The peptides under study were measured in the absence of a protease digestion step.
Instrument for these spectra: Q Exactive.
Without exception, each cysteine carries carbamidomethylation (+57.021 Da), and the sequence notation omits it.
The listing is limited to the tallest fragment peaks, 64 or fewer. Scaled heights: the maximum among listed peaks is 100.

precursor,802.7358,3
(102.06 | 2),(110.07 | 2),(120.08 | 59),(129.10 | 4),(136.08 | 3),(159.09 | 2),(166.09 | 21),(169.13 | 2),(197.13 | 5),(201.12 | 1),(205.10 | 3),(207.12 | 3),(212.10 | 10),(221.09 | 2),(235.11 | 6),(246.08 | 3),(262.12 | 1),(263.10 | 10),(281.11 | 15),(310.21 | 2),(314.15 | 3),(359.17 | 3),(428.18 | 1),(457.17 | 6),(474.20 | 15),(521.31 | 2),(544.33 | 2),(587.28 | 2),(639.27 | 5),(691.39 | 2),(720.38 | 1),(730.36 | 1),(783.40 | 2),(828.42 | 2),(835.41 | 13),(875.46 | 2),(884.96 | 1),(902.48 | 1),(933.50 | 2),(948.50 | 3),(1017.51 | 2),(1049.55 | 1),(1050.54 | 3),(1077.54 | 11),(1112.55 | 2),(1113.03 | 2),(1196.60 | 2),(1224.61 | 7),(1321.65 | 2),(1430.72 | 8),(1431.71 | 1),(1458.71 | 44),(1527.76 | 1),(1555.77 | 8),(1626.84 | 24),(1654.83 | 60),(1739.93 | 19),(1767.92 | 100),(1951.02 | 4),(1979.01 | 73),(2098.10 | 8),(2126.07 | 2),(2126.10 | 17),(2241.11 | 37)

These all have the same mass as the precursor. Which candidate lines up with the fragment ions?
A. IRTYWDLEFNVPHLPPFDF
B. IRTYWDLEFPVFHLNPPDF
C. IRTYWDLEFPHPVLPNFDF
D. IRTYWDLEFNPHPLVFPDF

Candidate C: IRTYWDLEFPHPVLPNFDF. Compare the matched b and y ions: 12 for A, 11 for B, 17 for C and 10 for D.

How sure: 99%
Assignments: 166.09 is y1 | 281.11 is y2 | 428.18 is y3 | 639.27 is y5 | 720.38 is b5 | 835.41 is b6 | 948.50 is b7 | 1077.54 is b8 | 1224.61 is b9 | 1321.65 is b10 | 1458.71 is b11 | 1555.77 is b12 | 1654.83 is b13 | 1767.92 is b14 | 1979.01 is b16 | 2126.10 is b17 | 2241.11 is b18 | 263.10 is y2-H2O | 875.46 is b14-H2O++ | 1112.55 is b18-NH3++ | 1196.60 is a9 | 1430.72 is a11 | 1527.76 is a12 | 1626.84 is a13 | 1739.93 is a14 | 1951.02 is a16 | 2098.10 is a17 | 169.13 is internal PV-CO | 197.13 is internal PV | 212.10 is internal PN | 262.12 is internal NF | 310.21 is internal PVL | 359.17 is internal PNF | 474.20 is internal PNFD | 521.31 is internal PVLPN | 544.33 is internal PHPVL | 102.06 is imm. E | 110.07 is imm. H | 120.08 is imm. F | 136.08 is imm. Y | 159.09 is imm. W